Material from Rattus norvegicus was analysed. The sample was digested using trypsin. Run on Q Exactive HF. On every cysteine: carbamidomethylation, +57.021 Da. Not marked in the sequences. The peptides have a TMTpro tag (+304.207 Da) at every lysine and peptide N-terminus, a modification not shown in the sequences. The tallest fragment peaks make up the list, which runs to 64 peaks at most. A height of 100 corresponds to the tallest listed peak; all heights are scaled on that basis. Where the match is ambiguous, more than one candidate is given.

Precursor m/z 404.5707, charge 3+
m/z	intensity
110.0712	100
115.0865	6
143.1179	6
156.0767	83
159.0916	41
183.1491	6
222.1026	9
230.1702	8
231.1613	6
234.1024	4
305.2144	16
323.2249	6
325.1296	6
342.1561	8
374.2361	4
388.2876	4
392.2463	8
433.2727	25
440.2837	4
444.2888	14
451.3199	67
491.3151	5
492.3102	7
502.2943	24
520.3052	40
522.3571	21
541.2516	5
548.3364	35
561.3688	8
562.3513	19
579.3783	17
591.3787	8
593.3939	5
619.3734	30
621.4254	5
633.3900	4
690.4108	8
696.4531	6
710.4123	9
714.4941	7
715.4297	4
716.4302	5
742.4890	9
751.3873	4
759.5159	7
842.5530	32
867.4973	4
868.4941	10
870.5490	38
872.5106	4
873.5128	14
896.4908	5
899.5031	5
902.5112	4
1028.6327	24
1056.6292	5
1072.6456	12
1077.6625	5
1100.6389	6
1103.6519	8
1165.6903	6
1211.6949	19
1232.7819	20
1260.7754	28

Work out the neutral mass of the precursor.
Evaluating 3 × (m/z − 1.00728) gives 1210.690 Da.

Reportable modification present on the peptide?
No.

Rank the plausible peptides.
RPIAQWH
Posterior probability: 0.95
Other contenders: none in contention

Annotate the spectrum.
{"110.0712": "H immonium", "156.0767": "y1", "159.0916": "W immonium", "231.1613": "b1^2", "305.2144": "intact tag", "342.1561": "y2", "520.3052": "b6-NH3^2", "541.2516": "y4", "714.4941": "a4", "742.4890": "b4", "751.3873": "y6", "842.5530": "a5", "870.5490": "b5", "1028.6327": "a6", "1056.6292": "b6", "1211.6949": "p"}

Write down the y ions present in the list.
y1, y2, y4 and y6.